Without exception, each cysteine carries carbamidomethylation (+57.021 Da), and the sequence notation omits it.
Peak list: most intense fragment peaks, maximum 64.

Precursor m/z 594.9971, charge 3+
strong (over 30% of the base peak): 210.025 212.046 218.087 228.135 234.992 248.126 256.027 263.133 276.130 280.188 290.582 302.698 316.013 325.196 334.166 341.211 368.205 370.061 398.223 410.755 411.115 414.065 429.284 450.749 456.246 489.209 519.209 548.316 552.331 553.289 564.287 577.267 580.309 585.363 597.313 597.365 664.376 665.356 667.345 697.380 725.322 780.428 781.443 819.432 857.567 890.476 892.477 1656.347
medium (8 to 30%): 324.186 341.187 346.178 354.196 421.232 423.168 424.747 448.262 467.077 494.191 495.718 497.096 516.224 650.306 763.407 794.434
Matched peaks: y9 890.476, y8 819.432, b7 780.428, b6 667.345, b2 228.135, b4 456.246, y5 564.287, y13^2 664.376, b6-17 650.306, b7-17 763.407
Proposed peptide: LNLDPNLLAGVVSQAMK (confidence 0.99)
Mods: none
Molecular formula: C78H135N21O24S
Monoisotopic mass: 1781.9710 Da
Mass error: -0.8 ppm
Explained intensity: 21%
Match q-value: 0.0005
Protein: Ribonuclease P protein component, mitochondrial (RPM2, Q02773)
Residues: 717-733
Organism: Saccharomyces cerevisiae
Observed mass: 1781.969 Da

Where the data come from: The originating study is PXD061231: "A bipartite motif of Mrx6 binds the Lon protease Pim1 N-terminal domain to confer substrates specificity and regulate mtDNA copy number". The sample originates from Saccharomyces cerevisiae. Recorded for this sample: material: mitochondria. The protease here was trypsin. Recorded on impact II. Fragment m/z values are singly charged equivalents where a charge could be assigned, and as recorded otherwise.